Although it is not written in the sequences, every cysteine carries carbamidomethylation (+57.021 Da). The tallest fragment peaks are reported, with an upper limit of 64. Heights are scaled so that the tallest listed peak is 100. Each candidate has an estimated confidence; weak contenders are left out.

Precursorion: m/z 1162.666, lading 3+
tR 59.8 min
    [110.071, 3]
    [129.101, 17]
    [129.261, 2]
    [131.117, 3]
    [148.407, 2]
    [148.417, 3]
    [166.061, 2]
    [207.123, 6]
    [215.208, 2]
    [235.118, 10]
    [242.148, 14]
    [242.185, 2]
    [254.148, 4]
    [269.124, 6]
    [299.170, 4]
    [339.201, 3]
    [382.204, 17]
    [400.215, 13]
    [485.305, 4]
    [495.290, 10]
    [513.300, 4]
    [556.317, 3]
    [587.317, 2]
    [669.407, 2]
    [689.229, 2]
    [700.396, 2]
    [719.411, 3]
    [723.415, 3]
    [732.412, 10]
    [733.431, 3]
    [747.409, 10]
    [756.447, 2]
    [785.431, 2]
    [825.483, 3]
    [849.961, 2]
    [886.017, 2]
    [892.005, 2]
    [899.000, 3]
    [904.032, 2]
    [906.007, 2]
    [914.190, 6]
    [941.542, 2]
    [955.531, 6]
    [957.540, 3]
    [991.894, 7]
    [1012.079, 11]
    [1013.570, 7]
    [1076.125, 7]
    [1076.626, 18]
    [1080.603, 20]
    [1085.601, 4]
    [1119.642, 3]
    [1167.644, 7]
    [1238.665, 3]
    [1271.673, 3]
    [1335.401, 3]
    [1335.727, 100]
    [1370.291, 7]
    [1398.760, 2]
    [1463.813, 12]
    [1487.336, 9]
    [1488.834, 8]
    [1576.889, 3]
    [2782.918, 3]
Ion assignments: y15 = 1335.727 | y12 = 1080.603 | b4-H2O = 382.204 | b2 = 242.148 | b4 = 400.215 | y16 = 1463.813 | b20 2+ = 1012.079 | b5-H2O = 495.290 | b7 = 747.409 | y16 2+ = 732.412 | PH internal = 235.118 | y31 2+ = 1487.336 | b21 2+ = 1076.125 | y13 = 1167.644 | y29 2+ = 1370.291 | PH-CO internal = 207.123 | b19 2+ = 955.531 | b3 = 299.170 | b5 = 513.300 | a5 = 485.305 | GPV internal = 254.148 | b10 = 1085.601 | y14 = 1238.665 | b18 2+ = 899.000 | y17 = 1576.889 | y16-H2O 2+ = 723.415 | PIQ internal = 339.201 | y9 = 825.483 | a7 = 719.411 | b9 = 957.540 | imm. H = 110.071 | b12 = 1271.673 | y6 = 556.317 | LK internal = 242.185 | b13 2+ = 700.396 | y7 = 669.407 | y19-H2O 2+ = 886.017
Best candidate: IQGTIPHPIQGEKAAGVVLLKPASPGTGVIAGGPVR [99%]
Modified residues: none
Calculated mass: 3484.9882 Da
Protein's organism: Streptomyces coelicolor
Precursor neutral mass: 3484.976 Da

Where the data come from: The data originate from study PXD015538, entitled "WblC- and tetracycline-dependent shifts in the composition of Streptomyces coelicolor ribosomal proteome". Sample source (organism): Streptomyces coelicolor A3(2). Sample conditions: strain: A3(2); material: 70S ribosome fraction; genotype: wild type; treatment: untreated. The proteins underwent trypsin digestion. Acquisition: HCD on Q Exactive.